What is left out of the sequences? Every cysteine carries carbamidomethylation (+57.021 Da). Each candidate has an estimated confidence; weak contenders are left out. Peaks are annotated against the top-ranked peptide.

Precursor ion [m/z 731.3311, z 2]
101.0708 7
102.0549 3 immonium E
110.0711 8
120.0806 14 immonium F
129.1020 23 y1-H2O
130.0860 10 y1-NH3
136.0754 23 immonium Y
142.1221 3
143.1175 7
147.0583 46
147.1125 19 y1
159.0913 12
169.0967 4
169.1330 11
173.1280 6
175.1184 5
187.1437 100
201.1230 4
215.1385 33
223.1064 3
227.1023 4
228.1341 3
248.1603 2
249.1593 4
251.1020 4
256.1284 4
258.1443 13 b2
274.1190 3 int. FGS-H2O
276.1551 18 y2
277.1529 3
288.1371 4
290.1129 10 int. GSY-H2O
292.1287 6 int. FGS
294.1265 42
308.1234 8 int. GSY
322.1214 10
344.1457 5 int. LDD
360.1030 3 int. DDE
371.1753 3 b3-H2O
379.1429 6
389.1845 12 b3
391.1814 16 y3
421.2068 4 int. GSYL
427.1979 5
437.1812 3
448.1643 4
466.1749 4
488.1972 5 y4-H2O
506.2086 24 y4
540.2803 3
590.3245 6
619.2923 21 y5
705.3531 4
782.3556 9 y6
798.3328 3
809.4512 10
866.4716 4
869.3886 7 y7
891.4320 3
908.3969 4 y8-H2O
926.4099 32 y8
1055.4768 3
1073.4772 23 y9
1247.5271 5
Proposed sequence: [Carbamyl]-TLMFGSYLDDEK
Est. probability: 0.99
Formula: C64H96N14O23S; Explained intensity: 45%; Bonds covered: 10 of 11; Organism: Homo sapiens; Measured neutral mass: 1460.648 Da; Order not fixed by the main ion series: T1-L2

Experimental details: Species: Homo sapiens. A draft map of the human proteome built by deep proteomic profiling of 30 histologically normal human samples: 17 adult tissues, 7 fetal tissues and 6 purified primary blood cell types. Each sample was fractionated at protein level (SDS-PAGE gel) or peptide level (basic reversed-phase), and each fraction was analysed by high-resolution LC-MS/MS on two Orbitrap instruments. Recorded for this sample: clinical group: histologically normal; time: adult; material: lung; extract: SDS-PAGE gel protein fractionation; method: gel fractionation, LTQ Orbitrap Velos; fraction: 16. Proteolytic enzyme: trypsin. The fragments were produced by HCD.